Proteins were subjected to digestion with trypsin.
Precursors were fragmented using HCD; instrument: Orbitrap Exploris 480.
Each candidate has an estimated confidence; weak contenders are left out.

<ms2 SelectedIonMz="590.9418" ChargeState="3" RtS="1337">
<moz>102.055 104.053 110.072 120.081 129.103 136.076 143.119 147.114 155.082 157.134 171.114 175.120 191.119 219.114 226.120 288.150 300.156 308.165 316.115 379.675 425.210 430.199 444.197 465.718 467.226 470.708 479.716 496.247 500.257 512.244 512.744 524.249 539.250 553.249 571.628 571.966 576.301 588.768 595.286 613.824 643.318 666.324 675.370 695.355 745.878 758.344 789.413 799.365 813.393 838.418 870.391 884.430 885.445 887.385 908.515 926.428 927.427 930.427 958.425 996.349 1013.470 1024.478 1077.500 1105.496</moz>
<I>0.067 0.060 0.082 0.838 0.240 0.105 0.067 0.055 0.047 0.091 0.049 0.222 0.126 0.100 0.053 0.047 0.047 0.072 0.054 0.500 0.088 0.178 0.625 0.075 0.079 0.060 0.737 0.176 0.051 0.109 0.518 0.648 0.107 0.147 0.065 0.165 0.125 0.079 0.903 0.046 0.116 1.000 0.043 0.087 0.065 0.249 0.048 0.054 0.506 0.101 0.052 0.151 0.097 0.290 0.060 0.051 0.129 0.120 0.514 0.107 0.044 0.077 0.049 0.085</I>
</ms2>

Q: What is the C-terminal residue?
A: Arginine (R).

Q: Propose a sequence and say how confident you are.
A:
* MRHAFDEAFAAGYER (secure, 99%)

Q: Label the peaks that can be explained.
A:
666.324,y6
595.286,y5
120.081,immonium F
479.716,b8 2+
524.249,y4
444.197,b7 2+
958.425,b8
813.393,y7
379.675,b6 2+
887.385,b7
758.344,b6
175.120,y1
496.247,b4
884.430,y8
553.249,b9 2+
191.119,AF-CO internal
930.427,a8
643.318,b5
136.076,immonium Y
219.114,AF internal
425.210,b3
1105.496,b9
110.072,immonium H
467.226,y3
588.768,b10 2+
102.055,immonium E
470.708,b8-H2O 2+
104.053,immonium M
316.115,DEA internal
1077.500,a9
288.150,b2
1013.470,y9

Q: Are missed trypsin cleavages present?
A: 1, on the C-terminal side of R2.